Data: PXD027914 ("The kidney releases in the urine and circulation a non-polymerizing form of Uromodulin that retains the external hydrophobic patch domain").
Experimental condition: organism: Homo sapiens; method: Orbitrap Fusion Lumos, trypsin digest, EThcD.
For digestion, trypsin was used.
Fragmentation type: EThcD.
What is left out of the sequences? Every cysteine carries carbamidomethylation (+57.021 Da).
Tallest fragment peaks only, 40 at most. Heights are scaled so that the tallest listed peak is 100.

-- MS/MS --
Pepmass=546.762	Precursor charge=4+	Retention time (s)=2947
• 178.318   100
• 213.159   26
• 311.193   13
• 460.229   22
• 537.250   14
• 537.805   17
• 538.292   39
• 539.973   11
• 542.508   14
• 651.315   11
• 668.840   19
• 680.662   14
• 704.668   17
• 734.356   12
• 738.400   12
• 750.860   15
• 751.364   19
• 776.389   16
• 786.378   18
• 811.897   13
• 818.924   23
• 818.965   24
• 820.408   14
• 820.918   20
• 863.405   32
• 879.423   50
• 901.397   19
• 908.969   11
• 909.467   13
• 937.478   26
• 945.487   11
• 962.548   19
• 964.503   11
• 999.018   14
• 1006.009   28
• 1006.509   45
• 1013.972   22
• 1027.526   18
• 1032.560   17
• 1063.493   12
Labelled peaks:
680.662 → y18+++
537.250 → z10++
750.860 → z13++
786.378 → z14++
901.397 → c17++
1013.972 → c19++
542.508 → precursor-NH3++++
751.364 → z13++ isotope
Candidates, best first:
#1 GSLDSHAQWLGNDCGSVKPR (confidence 90%)
Modifications: only the fixed ones
Formula: C91H142N30O31S
Share of listed intensity explained: 16%
Backbone bonds with an ion: 6 of 19
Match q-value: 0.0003